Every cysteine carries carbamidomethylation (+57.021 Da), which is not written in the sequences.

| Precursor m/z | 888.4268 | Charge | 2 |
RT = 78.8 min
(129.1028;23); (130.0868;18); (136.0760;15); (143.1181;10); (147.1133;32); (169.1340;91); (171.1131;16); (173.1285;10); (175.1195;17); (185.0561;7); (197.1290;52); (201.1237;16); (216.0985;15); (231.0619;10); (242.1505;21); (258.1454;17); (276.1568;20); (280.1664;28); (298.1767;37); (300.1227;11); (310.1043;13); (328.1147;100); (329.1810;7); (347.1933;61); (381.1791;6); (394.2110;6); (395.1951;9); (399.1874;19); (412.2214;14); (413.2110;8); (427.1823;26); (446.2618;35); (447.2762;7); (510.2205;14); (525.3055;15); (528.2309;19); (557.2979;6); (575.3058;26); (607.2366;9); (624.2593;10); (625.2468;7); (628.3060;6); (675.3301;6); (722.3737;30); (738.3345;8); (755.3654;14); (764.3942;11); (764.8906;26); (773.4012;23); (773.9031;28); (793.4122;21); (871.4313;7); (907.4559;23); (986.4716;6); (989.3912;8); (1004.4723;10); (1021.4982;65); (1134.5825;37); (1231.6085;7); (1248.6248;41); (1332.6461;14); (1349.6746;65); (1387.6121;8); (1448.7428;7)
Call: DDPVTNLNNAFEVAEK
Confidence in the match: 99%
Elemental formula: C76H118N20O29 | Error: +1.0 ppm | Explained intensity: 89% | Backbone bonds with an ion: 14 of 15 | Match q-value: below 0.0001 | Precursor neutral mass: 1774.839 Da | Stretches of unproven order: none
Assigned peaks:
(129.1028;23) "y(1)-H2O"; (130.0868;18) "y(1)-NH3"; (136.0760;15) "n/a"; (143.1181;10) "internal VA-CO"; (147.1133;32) "y(1)"; (169.1340;91) "internal PV-CO"; (171.1131;16) "internal VA"; (173.1285;10) "internal VT-CO"; (175.1195;17) "n/a"; (185.0561;7) "n/a"; (197.1290;52) "internal PV"; (201.1237;16) "internal VT"; (216.0985;15) "internal TN"; (231.0619;10) "b(2)"; (242.1505;21) "n/a"; (258.1454;17) "y(2)-H2O"; (276.1568;20) "y(2)"; (280.1664;28) "internal PVT-H2O"; (298.1767;37) "internal PVT"; (300.1227;11) "a(3)"; (310.1043;13) "b(3)-H2O"; (328.1147;100) "b(3)"; (329.1810;7) "y(3)-H2O"; (347.1933;61) "y(3)"; (381.1791;6) "n/a"; (394.2110;6) "n/a"; (395.1951;9) "n/a"; (399.1874;19) "a(4)"; (412.2214;14) "internal PVTN"; (413.2110;8) "n/a"; (427.1823;26) "b(4)"; (446.2618;35) "y(4)"; (447.2762;7) "n/a"; (510.2205;14) "b(5)-H2O"; (525.3055;15) "internal PVTNL"; (528.2309;19) "b(5)"; (557.2979;6) "y(5)-H2O"; (575.3058;26) "y(5)"; (607.2366;9) "n/a"; (624.2593;10) "b(6)-H2O"; (625.2468;7) "b(6)-NH3"; (628.3060;6) "n/a"; (675.3301;6) "n/a"; (722.3737;30) "y(6)"; (738.3345;8) "b(7)-NH3"; (755.3654;14) "b(7)"; (764.3942;11) "y(14)-H2O(2+)"; (764.8906;26) "y(14)-NH3(2+)"; (773.4012;23) "y(14)(2+)"; (773.9031;28) "y(14)(2+) M+1"; (793.4122;21) "y(7)"; (871.4313;7) "n/a"; (907.4559;23) "y(8)"; (986.4716;6) "n/a"; (989.3912;8) "n/a"; (1004.4723;10) "y(9)-NH3"; (1021.4982;65) "y(9)"; (1134.5825;37) "y(10)"; (1231.6085;7) "y(11)-NH3"; (1248.6248;41) "y(11)"; (1332.6461;14) "y(12)-NH3"; (1349.6746;65) "y(12)"; (1387.6121;8) "n/a"; (1448.7428;7) "y(13)"

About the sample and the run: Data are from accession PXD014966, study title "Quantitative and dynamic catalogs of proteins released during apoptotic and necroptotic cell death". Organism of origin: Homo sapiens. Experimental condition: time: 7 h; method: label-free. Proteins were proteolysed with trypsin. The experiment used HCD for fragmentation.